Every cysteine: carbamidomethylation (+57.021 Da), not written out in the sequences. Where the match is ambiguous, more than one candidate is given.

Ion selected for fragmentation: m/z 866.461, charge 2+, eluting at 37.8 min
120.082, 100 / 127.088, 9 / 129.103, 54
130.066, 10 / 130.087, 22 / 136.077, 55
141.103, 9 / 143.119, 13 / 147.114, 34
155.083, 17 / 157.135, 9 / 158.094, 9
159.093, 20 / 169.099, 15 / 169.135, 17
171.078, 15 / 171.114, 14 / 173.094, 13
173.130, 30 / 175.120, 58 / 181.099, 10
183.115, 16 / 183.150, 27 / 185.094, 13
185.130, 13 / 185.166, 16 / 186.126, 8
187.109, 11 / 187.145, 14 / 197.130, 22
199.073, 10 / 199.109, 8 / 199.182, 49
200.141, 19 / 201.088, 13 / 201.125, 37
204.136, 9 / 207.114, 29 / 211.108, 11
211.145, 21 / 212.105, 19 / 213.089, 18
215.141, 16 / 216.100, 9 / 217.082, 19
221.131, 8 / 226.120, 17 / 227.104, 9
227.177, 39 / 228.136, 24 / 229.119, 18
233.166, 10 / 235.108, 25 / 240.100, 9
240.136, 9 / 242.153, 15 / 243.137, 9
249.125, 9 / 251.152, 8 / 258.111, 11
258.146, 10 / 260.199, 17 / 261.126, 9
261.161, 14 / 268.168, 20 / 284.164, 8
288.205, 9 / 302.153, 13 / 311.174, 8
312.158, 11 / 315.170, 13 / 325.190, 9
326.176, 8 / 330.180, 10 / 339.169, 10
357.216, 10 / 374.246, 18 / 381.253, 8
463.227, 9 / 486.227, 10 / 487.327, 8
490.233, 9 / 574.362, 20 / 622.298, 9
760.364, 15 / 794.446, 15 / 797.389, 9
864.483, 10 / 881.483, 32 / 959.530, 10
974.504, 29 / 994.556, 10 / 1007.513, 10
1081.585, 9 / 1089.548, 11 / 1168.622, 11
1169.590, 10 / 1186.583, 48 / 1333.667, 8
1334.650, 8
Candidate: FSIDTSSISGYSLNIK
Match confidence: 99%
Modified residues: none
Calculated mass: 1730.8727 Da
Bonds covered: 12 of 15
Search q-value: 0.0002
Precursor neutral mass: 1730.907 Da
Peak labels:
147.114,y1
260.199,y2
374.246,y3
487.327,y4
574.362,y5
794.446,y7
881.483,y8
994.556,y9
1081.585,y10
1168.622,y11
235.108,b2
463.227,b4
129.103,y1-18
130.087,y1-17
357.216,y3-17
330.180,b3-18
207.114,a2
240.136,int ISG-18
258.146,int ISG
315.170,int SLN
120.082,immonium F
136.077,immonium Y

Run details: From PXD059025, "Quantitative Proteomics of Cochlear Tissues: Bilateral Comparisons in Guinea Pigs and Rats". Organisms in this study: Rattus norvegicus and Cavia porcellus. Whole cochlear tissue from healthy guinea pigs and rats was profiled by label-free proteomics to build a cochlear proteome for each species and to compare protein expression between left and right ears. Proteins were separated by SDS-PAGE and gel slices analysed separately; only a subset of gel-slice runs from one animal per species is present here. Experimental condition: run type: fraction series; material: cochlea (whole tissue); health: healthy; extract: SDS-PAGE in-gel trypsin digest; fraction: gel slice 2. Proteolysis: trypsin. Fragment spectra were generated by HCD and measured on Q Exactive.